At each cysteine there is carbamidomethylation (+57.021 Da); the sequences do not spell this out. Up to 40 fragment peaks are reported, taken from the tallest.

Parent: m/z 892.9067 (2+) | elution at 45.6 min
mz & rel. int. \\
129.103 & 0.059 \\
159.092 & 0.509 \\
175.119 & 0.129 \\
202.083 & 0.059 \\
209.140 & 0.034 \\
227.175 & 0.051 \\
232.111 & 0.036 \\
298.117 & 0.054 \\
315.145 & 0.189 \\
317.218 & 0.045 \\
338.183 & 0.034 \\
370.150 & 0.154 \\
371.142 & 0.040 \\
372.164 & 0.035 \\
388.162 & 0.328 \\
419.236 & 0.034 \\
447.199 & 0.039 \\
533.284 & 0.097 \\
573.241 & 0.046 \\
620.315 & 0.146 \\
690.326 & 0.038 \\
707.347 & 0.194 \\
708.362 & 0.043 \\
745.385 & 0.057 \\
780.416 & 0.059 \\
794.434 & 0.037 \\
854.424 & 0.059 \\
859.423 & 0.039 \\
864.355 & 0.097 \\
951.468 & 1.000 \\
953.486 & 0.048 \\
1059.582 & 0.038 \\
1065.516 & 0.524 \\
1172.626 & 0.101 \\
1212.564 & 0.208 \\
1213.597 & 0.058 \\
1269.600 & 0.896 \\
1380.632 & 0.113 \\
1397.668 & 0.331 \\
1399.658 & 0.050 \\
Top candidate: NSWQGFNPFSSGGPFR - almost certain, 99%
Elemental formula: C82H109N23O23
Monoisotopic mass: 1783.8067 Da
Error: -4.4 ppm
Explained intensity: 81%
Bond coverage: 12 of 15
Protein: DnaJ homolog subfamily C member 3 (DNAJC3, Q13217)
Location: 483-498
Peak labels: {"y1": 175.119, "y3": 419.236, "y5": 533.284, "y6": 620.315, "y7": 707.347, "y8": 854.424, "y9": 951.468, "y10": 1065.516, "y12": 1269.600, "y13": 1397.668, "b2": 202.083, "b3": 388.162, "b5": 573.241, "y7-NH3": 690.326, "y13-NH3": 1380.632, "b3-H2O": 370.150, "internal WQ": 315.145, "internal WQG": 372.164, "internal QGFN": 447.199, "immonium W": 159.092}

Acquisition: The biological source of the sample is Homo sapiens. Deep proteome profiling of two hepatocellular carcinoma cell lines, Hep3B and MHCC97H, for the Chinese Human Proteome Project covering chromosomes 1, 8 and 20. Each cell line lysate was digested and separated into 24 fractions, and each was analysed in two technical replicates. The sample: run type: fraction series; strain: Hep3B; material: cells; health: hepatocellular carcinoma; method: Q Exactive, data-dependent LC-MS/MS; fraction: fraction 19. Which fragmentation method? HCD.